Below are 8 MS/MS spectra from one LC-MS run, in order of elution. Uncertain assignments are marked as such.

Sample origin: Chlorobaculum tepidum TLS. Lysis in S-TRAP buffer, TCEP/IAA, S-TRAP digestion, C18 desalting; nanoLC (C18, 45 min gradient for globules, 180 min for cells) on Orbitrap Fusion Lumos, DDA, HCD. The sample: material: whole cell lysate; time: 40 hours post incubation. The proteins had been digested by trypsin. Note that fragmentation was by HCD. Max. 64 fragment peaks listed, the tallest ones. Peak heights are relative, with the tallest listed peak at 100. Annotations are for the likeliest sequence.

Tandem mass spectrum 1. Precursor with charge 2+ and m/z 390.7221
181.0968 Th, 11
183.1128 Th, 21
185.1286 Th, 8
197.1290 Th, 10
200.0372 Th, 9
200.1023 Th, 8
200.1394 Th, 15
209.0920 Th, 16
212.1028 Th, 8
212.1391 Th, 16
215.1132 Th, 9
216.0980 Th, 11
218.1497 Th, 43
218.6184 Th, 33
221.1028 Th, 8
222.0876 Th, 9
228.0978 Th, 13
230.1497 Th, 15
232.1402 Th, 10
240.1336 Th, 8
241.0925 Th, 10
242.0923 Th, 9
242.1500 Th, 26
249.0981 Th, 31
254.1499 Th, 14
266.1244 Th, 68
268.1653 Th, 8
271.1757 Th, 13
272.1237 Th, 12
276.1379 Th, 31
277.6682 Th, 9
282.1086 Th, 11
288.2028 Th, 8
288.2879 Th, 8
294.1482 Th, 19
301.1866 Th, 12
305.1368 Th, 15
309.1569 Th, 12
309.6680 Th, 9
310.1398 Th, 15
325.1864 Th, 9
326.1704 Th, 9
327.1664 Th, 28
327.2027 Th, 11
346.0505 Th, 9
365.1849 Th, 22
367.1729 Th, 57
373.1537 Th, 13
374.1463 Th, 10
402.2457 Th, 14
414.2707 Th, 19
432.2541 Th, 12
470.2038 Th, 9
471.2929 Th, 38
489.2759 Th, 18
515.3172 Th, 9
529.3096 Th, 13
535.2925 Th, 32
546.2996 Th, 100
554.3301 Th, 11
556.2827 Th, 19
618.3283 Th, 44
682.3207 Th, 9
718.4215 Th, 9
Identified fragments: y2 +AK (218.1497), y4 +PV (414.2707), y5 +T (515.3172), b2 +HQ (266.1244), b3 +T (367.1729), y2-H2O (200.1394), b2-NH3 (249.0981), b6-NH3²⁺ (309.1569), int. PVA (268.1653), int. QTP (327.1664)
Interpretation: HQTPVAK - moderate, 70%

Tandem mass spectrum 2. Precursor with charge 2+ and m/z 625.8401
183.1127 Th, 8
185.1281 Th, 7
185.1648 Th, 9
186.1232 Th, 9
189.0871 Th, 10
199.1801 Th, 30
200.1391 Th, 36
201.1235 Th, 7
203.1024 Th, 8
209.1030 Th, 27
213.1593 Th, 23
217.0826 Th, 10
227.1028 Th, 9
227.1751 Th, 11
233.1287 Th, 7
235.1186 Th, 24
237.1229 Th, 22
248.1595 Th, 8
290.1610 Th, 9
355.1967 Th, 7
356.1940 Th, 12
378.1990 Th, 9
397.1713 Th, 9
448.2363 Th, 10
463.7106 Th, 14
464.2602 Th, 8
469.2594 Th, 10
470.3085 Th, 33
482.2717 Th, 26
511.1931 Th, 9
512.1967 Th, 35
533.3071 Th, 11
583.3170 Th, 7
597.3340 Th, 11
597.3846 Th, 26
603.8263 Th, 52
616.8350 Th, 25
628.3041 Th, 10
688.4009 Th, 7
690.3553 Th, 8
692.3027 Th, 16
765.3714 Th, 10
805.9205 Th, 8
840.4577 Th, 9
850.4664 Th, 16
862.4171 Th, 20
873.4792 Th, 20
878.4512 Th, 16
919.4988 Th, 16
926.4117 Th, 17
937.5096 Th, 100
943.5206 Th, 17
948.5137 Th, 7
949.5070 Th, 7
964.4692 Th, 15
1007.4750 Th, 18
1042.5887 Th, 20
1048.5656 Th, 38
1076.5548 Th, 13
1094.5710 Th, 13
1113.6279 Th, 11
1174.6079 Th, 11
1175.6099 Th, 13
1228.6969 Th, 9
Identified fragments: y6 (688.4009), y8 +AN (873.4792), b2 +LI (227.1751), b3 +E(+21.98) (378.1990), b7 (765.3714), b8 +I (878.4512), b10 +PT (1076.5548), y3-NH3 (356.1940), y9-NH3 (1007.4750), a2 (199.1801), a8 (850.4664), a10 (1048.5656), p-H2O²⁺ (616.8350)
Interpretation: LIEANTTIPTR and a sodium ion in place of a proton (+21.982 Da), position not fixed by the fragments - low, 60%; HAVGLSTDPVVR - very low, 20%

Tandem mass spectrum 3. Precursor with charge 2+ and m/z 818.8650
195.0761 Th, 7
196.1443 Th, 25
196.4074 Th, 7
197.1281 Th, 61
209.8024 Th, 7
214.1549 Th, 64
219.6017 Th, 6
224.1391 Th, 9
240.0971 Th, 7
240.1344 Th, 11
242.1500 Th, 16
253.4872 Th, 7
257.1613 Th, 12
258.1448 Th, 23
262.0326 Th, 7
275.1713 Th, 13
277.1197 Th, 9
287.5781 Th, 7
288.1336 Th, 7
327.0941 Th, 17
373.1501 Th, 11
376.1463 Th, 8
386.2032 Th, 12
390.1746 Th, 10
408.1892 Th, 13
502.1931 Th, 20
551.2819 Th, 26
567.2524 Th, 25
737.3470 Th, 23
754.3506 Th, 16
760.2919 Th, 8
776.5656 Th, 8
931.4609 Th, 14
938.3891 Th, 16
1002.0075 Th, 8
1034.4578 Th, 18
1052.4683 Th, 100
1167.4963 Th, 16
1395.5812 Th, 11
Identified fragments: y2 +QK (275.1713), y4 +FE (551.2819), y6 +GE (737.3470), y8 +PW(+31.99) (1052.4683), y9 +D (1167.4963), y11 +NN (1395.5812), b2 +QI (242.1500), y2-H2O (257.1613), y2-NH3 (258.1448), y3-H2O (386.2032), y7-NH3 (938.3891), y8-H2O (1034.4578), b2-H2O (224.1391), b5-H2O (567.2524), a2 (214.1549), int. EF (277.1197), int. PW(+31.99)G (373.1501), int. PW(+31.99)GE (502.1931)
Interpretation: QINNDPW(+31.99)GEFEQK - high, 90%
Elemental formula: C71H101N19O26 | Monoisotopic mass: 1635.7165 Da | Share of listed intensity explained: 62% | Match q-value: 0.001

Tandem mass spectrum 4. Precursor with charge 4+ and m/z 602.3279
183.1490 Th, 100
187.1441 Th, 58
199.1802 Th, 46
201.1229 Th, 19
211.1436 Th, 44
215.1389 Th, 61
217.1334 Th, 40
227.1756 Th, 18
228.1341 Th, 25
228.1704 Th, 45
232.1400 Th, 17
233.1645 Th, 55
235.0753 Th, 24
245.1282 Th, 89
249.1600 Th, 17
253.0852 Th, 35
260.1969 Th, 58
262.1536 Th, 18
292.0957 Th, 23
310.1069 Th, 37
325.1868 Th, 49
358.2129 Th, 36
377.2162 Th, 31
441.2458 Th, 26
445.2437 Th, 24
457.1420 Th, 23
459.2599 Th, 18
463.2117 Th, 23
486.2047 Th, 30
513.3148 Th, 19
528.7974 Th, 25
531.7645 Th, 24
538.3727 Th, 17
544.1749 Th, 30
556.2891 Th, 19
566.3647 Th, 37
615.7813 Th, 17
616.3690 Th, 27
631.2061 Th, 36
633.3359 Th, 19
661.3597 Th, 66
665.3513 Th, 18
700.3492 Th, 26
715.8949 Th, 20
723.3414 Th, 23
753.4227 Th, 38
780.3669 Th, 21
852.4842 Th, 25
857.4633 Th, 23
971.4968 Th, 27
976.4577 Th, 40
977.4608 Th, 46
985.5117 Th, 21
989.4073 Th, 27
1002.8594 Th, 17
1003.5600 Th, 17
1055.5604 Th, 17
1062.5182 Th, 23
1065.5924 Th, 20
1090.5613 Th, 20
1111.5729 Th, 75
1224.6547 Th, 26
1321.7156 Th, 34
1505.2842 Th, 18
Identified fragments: y2 +LK (260.1969), y5 +NIE (616.3690), y6 +H (753.4227), y6²⁺ (377.2162), y7 +V (852.4842), y10 +GSD (1111.5729), y10²⁺ (556.2891), y11 +I (1224.6547), y12 +P (1321.7156), y12²⁺ (661.3597), y12³⁺ (441.2458), b8 (857.4633), b9 +N (971.4968), int. NIP (325.1868), int. PLKNI (566.3647)
Interpretation: VGNTM(+15.99)PLKNIPIGSDVHNIELK via the M+1 peak - high, 90%
Elemental formula: C105H177N29O33S | Monoisotopic mass: 2404.2784 Da | Share of listed intensity explained: 27% | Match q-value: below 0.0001

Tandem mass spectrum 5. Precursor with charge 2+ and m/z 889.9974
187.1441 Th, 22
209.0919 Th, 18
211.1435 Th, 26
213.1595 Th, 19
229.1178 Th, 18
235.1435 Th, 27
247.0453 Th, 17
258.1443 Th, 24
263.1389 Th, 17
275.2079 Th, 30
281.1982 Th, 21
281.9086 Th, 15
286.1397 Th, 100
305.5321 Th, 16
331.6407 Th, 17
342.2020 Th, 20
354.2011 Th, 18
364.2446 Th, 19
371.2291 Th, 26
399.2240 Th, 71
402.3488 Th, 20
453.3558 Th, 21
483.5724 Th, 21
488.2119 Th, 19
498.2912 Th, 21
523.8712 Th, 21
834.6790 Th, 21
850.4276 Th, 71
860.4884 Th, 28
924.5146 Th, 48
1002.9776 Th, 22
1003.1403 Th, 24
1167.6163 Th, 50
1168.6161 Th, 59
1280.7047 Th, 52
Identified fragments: y2 +KK (275.2079), y9 (924.5146), y11 +GW (1167.6163), y12 +L (1280.7047), b3 +GDL (286.1397), b4 +L (399.2240), b5 +V (498.2912), a3 (258.1443), a4 (371.2291), int. DLL (342.2020), y11 isotope (1168.6161)
Interpretation: GDLLVLGWGSTYGAIKK via the M+1 peak - high, 90%
Elemental formula: C83H132N20O23 | Monoisotopic mass: 1776.9774 Da | Share of listed intensity explained: 48% | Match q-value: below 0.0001

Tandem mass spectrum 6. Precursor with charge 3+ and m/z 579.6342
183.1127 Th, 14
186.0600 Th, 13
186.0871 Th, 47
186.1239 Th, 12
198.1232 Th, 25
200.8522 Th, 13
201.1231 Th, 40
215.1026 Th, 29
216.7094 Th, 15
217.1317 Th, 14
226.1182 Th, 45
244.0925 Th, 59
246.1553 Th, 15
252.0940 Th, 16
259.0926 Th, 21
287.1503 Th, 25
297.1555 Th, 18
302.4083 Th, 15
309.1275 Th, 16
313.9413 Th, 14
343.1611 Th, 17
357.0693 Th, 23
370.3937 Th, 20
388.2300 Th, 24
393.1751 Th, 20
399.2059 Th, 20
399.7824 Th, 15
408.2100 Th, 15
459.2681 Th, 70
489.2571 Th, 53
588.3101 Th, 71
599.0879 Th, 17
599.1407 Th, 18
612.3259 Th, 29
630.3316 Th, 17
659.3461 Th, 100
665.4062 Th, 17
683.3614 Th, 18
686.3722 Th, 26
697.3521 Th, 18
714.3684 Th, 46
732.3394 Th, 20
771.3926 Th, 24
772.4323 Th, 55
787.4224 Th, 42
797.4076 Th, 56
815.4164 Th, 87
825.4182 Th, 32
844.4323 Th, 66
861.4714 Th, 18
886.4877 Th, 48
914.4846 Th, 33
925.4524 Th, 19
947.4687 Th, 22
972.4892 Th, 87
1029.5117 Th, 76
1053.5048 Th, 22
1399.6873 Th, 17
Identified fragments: y3 +VNR (388.2300), y4 +A (459.2681), y5 +E (588.3101), y6 +A (659.3461), y7 +L (772.4323), b2 +LS (201.1231), b2-H2O (183.1127), int. SYAA (393.1751)
Interpretation: LSYAASIEELAEAVNR via the M+1 peak - high, 90%
Elemental formula: C75H122N20O27 | Monoisotopic mass: 1734.8788 Da | Share of listed intensity explained: 21% | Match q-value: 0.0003

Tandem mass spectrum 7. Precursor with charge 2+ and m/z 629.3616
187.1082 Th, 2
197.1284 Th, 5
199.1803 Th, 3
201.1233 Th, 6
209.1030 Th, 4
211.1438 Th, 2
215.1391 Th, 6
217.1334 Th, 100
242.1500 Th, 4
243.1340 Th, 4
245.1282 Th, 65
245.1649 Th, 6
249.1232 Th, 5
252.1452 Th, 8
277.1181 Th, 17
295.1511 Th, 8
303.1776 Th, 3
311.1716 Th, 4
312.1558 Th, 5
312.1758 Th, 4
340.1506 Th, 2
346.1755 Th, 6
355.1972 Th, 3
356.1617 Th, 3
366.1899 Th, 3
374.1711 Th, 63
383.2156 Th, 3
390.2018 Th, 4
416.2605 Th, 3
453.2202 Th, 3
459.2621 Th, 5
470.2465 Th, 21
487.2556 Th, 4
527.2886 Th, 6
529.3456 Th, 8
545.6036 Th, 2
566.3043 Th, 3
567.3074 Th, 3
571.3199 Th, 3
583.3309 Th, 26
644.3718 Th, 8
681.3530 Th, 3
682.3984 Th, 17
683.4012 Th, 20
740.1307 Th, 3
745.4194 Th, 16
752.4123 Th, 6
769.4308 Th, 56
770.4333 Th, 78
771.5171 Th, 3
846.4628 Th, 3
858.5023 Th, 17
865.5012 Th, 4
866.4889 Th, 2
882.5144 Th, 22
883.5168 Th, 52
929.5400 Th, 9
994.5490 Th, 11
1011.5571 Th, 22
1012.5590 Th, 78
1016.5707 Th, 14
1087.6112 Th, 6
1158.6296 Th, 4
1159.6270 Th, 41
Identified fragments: y3 +AGR (303.1776), y4 +L (416.2605), y5 +L (529.3456), y6 +D (644.3718), y7 +T (745.4194), y8 +L (858.5023), y9 +A (929.5400), y10 +S (1016.5707), y11 +A (1087.6112), b3 +GLA (242.1500), b4-H2O (311.1716)
Interpretation: GLASALTDLLAGR - high, 90%
Elemental formula: C54H96N16O18 | Monoisotopic mass: 1256.7089 Da | Share of listed intensity explained: 10% | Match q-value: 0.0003

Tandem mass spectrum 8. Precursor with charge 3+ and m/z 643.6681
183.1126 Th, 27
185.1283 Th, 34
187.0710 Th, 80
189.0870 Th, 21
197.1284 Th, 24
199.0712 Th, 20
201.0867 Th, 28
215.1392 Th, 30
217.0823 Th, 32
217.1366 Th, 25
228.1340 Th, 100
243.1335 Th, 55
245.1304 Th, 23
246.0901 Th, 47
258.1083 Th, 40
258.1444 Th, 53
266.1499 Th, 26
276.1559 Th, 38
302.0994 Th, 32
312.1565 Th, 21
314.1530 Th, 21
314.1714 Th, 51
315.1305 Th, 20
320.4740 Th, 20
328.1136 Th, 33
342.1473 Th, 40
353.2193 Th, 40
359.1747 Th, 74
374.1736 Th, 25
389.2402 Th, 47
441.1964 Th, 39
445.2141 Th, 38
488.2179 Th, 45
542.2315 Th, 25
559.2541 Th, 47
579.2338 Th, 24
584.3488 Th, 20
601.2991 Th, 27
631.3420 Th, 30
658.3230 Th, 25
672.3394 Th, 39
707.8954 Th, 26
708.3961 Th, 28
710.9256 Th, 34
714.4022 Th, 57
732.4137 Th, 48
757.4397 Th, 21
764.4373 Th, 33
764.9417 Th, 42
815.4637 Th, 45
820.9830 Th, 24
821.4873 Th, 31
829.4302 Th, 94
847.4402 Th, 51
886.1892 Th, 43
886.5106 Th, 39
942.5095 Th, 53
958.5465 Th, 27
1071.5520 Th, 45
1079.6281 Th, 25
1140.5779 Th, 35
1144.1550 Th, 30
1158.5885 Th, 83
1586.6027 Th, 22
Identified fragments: no ion series assigned
Interpretation: unassigned